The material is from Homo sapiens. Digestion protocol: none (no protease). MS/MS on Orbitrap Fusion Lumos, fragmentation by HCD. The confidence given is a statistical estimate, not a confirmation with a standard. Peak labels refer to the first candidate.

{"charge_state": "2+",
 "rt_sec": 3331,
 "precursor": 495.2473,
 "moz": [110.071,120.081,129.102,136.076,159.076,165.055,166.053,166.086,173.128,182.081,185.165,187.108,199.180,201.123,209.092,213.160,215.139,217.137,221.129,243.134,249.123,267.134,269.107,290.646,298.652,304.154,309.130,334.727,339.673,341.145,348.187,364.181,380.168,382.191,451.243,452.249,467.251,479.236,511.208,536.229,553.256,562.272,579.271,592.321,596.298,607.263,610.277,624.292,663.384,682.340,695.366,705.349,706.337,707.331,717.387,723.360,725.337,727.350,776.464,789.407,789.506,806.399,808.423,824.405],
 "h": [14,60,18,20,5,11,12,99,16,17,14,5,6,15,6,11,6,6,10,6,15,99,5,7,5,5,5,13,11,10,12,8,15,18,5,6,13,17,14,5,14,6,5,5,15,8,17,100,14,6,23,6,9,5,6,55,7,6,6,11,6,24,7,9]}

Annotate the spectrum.
110.07  H immonium
120.08  F immonium
166.09  y1
173.13  internal VT-28
201.12  internal VT
217.14  a2
249.12  y2-18
267.13  y2
269.11  internal MH
309.13  internal HGN
348.19  y3-18
364.18  b3-18
380.17  internal HGNA
382.19  b3
536.23  b5-17
553.26  b5
596.30  a6
607.26  b6-17
624.29  b6
695.37  a7
705.35  b7-18
706.34  b7-17
723.36  b7
727.35  y7-18
806.40  b8-18
824.41  b8

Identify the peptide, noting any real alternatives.
IMHGNAVTF (0.99)

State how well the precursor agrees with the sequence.
theoretical_mz=495.2473; error=0.0 ppm.

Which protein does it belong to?
Reelin (RELN, P78509), residues 234 to 242.